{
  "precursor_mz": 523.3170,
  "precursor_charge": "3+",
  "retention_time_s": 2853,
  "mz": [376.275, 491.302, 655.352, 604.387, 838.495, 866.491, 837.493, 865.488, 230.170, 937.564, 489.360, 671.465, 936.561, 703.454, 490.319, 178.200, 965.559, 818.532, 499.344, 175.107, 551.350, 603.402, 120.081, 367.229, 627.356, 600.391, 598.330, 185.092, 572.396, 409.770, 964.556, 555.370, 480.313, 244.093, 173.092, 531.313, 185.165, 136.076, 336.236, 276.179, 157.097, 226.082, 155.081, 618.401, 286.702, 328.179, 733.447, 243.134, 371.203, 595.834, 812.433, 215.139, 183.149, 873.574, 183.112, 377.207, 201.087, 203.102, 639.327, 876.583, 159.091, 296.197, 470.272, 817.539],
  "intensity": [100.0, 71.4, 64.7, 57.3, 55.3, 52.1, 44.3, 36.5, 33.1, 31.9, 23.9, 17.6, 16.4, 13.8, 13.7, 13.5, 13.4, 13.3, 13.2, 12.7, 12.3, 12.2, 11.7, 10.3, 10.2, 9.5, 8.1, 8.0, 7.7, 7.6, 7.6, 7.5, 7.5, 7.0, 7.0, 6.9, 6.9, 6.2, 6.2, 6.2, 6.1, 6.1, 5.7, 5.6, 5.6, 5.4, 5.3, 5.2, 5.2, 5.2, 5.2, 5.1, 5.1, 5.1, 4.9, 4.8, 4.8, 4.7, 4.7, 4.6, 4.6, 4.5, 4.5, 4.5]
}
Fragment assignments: 376.275 y1 | 491.302 y2 | 604.387 y3 | 703.454 y4 | 371.203 b3 | 470.272 b4 | 598.330 b5 | 655.352 b6 | 328.179 b6++ | 865.488 b8 | 964.556 b9 | 120.081 b2-NH3++ | 627.356 a6 | 837.493 a8 | 936.561 a9 | 230.170 cleaved tag
Hits:
  VRDVQGPLVLDK[+229.1629] [near certain]
Precursor mass error: -0.3 ppm; Matched intensity: 50%; Bond coverage: 8 of 11; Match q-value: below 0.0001; Protein: Complex I intermediate-associated protein 30, mitochondrial (Ndufaf1, Q9CWX2); Organism: Mus musculus; Measured neutral mass: 1566.929 Da; Order taken from the database: V1-D3, P7-L8

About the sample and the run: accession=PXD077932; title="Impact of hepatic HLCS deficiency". Organism: Mus musculus. Recorded for this sample: run type: fraction series; material: liver; genotype: Hlcs floxed; time: 24 h fasted; tmt mix: eGFP-injected control and iCre-injected Hlcs liver knockout; fraction: 15. Proteins were proteolysed with trypsin. Mass spectrometer: Orbitrap Fusion Lumos. Fragmentation method: HCD.